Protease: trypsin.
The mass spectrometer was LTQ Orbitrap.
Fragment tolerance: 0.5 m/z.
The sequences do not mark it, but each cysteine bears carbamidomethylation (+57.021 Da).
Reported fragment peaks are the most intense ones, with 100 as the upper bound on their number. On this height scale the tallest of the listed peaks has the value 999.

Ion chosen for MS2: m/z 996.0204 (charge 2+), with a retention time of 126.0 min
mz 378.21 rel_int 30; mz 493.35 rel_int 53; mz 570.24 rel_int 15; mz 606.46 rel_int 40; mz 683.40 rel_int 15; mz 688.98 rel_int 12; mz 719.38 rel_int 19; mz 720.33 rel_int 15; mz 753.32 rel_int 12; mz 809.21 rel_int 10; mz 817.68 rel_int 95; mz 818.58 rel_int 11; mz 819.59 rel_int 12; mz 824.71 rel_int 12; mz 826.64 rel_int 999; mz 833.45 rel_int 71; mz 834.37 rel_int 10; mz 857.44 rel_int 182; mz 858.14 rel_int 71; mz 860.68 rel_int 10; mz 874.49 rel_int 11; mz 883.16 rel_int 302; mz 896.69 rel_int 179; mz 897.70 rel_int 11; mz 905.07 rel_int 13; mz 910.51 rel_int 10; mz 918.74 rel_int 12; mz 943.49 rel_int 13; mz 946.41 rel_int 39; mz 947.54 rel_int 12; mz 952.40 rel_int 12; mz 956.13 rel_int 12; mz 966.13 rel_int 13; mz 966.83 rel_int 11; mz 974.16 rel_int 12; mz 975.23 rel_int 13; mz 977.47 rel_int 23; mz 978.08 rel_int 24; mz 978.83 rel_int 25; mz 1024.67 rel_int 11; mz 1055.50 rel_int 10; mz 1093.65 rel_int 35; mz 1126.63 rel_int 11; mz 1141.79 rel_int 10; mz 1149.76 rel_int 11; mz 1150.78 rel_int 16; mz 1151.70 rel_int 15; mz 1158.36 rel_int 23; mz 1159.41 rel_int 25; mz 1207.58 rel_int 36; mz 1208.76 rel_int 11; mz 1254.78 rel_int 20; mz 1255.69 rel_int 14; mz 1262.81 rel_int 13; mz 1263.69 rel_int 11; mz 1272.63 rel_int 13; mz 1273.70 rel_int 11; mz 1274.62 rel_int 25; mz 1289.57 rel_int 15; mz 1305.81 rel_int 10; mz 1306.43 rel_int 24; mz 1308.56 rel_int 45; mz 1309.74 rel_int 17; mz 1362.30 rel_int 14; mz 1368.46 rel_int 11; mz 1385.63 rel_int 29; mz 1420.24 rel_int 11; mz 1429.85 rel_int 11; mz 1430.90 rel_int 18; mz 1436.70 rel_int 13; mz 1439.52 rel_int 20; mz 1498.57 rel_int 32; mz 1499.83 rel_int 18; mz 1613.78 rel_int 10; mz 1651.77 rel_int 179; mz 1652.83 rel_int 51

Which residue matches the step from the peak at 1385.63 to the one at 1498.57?
Delta = 112.94; match: leucine or isoleucine (L/I) (residue mass 113.08).

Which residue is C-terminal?
Lysine (K).

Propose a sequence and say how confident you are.
IIIPDMTNFLNILDCAK (prob. 99%)

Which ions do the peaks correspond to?
y3+ 378.21, y4+ 493.35, y5+ 606.46, y14-H2O++ 817.68, y14++ 826.64, y7+ 833.45, y7+ isotope 834.37, y15++ 883.16, y8+ 946.41, y8+ isotope 947.54, y9+ 1093.65, b10+ 1158.36, y10+ 1207.58, y10+ isotope 1208.76, b11-H2O+ 1254.78, y11+ 1308.56, y11+ isotope 1309.74, b12+ 1385.63, b13+ 1498.57, y14+ 1651.77, y14+ isotope 1652.83

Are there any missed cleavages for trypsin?
Count: 0.

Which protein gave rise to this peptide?
Ribosome biogenesis protein TSR1 (TSR1, Q07381), residues 137 to 153.

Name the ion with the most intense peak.
The peak at m/z 826.64 is the ion y14++, which here means the last 14 residues (PDMTNFLNILDCAK), charge 2+.

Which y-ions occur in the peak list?
y3, y4, y5, y7, y8, y9, y10, y11, y14 and y15.